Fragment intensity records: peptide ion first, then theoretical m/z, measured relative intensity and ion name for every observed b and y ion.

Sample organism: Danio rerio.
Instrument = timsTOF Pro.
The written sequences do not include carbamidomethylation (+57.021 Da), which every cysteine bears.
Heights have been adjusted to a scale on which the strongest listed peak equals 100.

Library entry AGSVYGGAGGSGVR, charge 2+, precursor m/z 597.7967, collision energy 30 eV
216.098|8 <b3> / 274.187|6 <y2> / 315.166|25 <b4> / 331.209|13 <y3> / 418.241|9 <y4> /
475.262|10 <y5> / 478.230|21 <b5> / 532.284|100 <y6> / 535.251|6 <b6> / 592.273|5 <b7> /
603.321|1 <y7> / 660.342|82 <y8> / 663.310|7 <b8> / 717.364|8 <y9> / 720.331|7 <b9> /
777.353|3 <b10> / 864.385|2 <b11> / 880.427|54 <y10> / 921.406|1 <b12> / 979.496|11 <y11> /
1066.528|6 <y12> / 1123.549|5 <y13>

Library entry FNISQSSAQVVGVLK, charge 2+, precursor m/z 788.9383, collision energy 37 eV
260.197|17 <y2> / 262.119|100 <b2> / 359.265|10 <y3> / 375.203|47 <b3> / 416.287|22 <y4> /
462.235|18 <b4> / 515.355|15 <y5> / 590.293|25 <b5> / 614.424|23 <y6> / 677.325|17 <b6> /
742.482|8 <y7> / 764.357|4 <b7> / 813.519|18 <y8> / 835.394|18 <b8> / 900.551|8 <y9> /
963.453|11 <b9> / 987.583|35 <y10> / 1062.521|4 <b10> / 1115.642|19 <y11> / 1202.674|9 <y12> /
1315.758|12 <y13>

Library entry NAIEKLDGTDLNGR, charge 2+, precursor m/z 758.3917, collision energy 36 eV
299.171|84 <b3> / 346.183|100 <y3> / 428.214|64 <b4> / 459.267|82 <y4> / 556.309|77 <b5> /
574.294|48 <y5> / 669.393|45 <b6> / 675.342|27 <y6> / 732.363|43 <y7> / 784.420|84 <b7> /
847.390|25 <y8> / 960.474|57 <y9> / 1088.569|25 <y10> / 1217.612|59 <y11>

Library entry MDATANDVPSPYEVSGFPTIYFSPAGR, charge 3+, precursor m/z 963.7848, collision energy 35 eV
247.075|34 <b2> / 400.230|46 <y4> / 487.262|35 <y5> / 490.197|46 <b5> / 554.793|100 <y10++> /
604.240|24 <b6> / 628.327|27 <y11++> / 634.331|32 <y6> / 700.354|45 <y13++> / 719.266|8 <b7> /
749.888|22 <y14++> / 797.394|65 <y7> / 818.335|38 <b8> / 910.478|27 <y8> / 915.388|10 <b9> /
944.467|59 <y17++> / 1002.420|24 <b10> / 1011.526|47 <y9> / 1036.510|46 <y19++> / 1108.579|26 <y10> /
1262.536|38 <b12> / 1391.578|20 <b13> / 1634.700|10 <b16>

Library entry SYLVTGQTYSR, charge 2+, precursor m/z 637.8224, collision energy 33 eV
251.103|57 <b2> / 262.151|18 <y2> / 364.187|59 <b3> / 425.214|10 <y3> / 463.255|29 <b4> /
526.262|16 <y4> / 564.303|20 <b5> / 621.324|4 <b6> / 654.321|21 <y5> / 711.342|34 <y6> /
749.383|9 <b7> / 812.390|100 <y7> / 911.458|43 <y8> / 1024.542|4 <y9>

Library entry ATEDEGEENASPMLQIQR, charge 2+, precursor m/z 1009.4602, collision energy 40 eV
302.135|37 <b3> / 303.178|53 <y2> / 416.262|44 <y3> / 417.162|56 <b4> / 544.320|31 <y4> /
546.204|14 <b5> / 603.226|83 <b6> / 657.404|29 <y5> / 732.268|59 <b7> / 788.445|14 <y6> /
861.311|28 <b8> / 885.497|100 <y7> / 972.530|38 <y8> / 975.354|37 <b9> / 1043.567|46 <y9> /
1046.391|47 <b10> / 1133.423|51 <b11> / 1157.609|15 <y10> / 1230.476|85 <b12> / 1286.652|56 <y11>

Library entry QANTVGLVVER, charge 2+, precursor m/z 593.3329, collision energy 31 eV
314.146|39 <b3> / 403.230|34 <y3> / 415.194|43 <b4> / 502.298|32 <y4> / 615.382|76 <y5> /
672.404|100 <y6> / 771.472|39 <y7> / 872.520|12 <y8> / 986.563|62 <y9>

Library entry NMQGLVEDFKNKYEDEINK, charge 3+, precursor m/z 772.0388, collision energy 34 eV
261.156|43 <y2> / 374.149|62 <b3> / 374.240|34 <y3> / 431.171|32 <b4> / 503.282|22 <y4> /
519.759|29 <y8++> / 544.255|36 <b5> / 576.780|52 <y9++> / 618.309|43 <y5> / 643.323|52 <b6> /
714.362|14 <y11++> / 747.352|23 <y6> / 771.875|36 <y12++> / 772.366|48 <b7> / 836.397|45 <y13++> /
885.931|85 <y14++> / 910.415|30 <y7> / 942.473|100 <y15++> / 970.938|30 <b16++> / 970.984|18 <y16++> /
1027.480|30 <b17++> / 1035.013|37 <y17++> / 1038.510|16 <y8> / 1084.502|18 <b18++> / 1100.533|39 <y18++> /
1152.553|31 <y9>